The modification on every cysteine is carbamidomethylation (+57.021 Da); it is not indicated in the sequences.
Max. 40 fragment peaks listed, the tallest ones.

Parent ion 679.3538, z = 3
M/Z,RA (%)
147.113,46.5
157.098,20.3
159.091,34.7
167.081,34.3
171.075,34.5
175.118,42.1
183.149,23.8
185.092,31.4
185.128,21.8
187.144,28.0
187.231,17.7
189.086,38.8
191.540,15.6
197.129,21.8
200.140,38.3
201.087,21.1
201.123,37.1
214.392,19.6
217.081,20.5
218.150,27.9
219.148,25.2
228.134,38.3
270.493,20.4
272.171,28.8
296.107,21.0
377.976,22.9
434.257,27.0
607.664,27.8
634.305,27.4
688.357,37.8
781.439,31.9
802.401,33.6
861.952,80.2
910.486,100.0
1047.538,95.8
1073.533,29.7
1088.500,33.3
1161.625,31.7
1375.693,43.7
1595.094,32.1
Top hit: TDPSFINTLHEAYLSSLK - 0.90
PTMs: none | Precursor error: +6.6 ppm | Intensity explained: 38% | Bond coverage: 8 of 17 | Organism: Mytilus edulis | Residues the ladder does not order: T1-D2, S4-I6, N7-L9, A12-L14, S15-L17
Peak labels: 147.113 (y1), 189.086 (a2), 217.081 (b2), 434.257 (y4), 688.357 (y12++), 781.439 (y7), 861.952 (y15++), 910.486 (y8), 1047.538 (y9), 1375.693 (y12)

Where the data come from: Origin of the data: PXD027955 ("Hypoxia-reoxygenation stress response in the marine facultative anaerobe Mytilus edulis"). Organism of origin: Mytilus edulis. Sample conditions: material: digestive gland mitochondria; extract: phosphoprotein enrichment; treatment: normoxic control. The proteins were cleaved with trypsin. Data acquired on Q Exactive.